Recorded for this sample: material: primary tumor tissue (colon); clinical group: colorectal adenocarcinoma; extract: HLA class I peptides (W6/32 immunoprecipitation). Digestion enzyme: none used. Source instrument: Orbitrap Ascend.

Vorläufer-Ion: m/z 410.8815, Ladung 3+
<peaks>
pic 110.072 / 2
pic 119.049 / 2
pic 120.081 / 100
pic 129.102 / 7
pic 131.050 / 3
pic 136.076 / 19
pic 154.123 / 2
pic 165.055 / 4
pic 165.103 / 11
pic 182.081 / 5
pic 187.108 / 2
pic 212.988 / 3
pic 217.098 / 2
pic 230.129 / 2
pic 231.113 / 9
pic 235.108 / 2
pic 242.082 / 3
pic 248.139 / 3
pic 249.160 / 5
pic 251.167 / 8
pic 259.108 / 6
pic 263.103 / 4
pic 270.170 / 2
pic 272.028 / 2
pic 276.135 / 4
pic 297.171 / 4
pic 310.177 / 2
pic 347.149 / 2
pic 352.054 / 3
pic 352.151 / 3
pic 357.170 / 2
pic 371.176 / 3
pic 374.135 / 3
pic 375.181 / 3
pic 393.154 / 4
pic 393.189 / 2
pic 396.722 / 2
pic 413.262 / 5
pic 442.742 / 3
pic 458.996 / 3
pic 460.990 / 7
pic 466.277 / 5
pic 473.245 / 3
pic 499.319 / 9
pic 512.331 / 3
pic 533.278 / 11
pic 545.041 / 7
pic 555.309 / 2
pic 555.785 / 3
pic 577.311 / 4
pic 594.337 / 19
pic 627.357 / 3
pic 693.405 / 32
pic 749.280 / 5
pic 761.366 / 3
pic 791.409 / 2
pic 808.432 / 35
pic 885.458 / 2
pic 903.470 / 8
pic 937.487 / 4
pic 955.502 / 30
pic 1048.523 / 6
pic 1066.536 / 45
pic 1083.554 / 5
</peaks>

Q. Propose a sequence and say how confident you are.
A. FQFDVQRKY - confident, 99%

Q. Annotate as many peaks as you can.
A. 182.081 y1, 310.177 y2, 466.277 y3, 594.337 y4, 693.405 y5, 808.432 y6, 955.502 y7, 1083.554 y8, 276.135 b2, 577.311 y4-NH3, 791.409 y6-NH3, 937.487 y7-H2O, 1066.536 y8-NH3, 533.278 y8-H2O²⁺, 259.108 b2-NH3, 248.139 a2, 235.108 internal-FD-CO, 263.103 internal-FD, 413.262 internal-QRK, 512.331 internal-VQRK, 120.081 immonium F, 136.076 immonium Y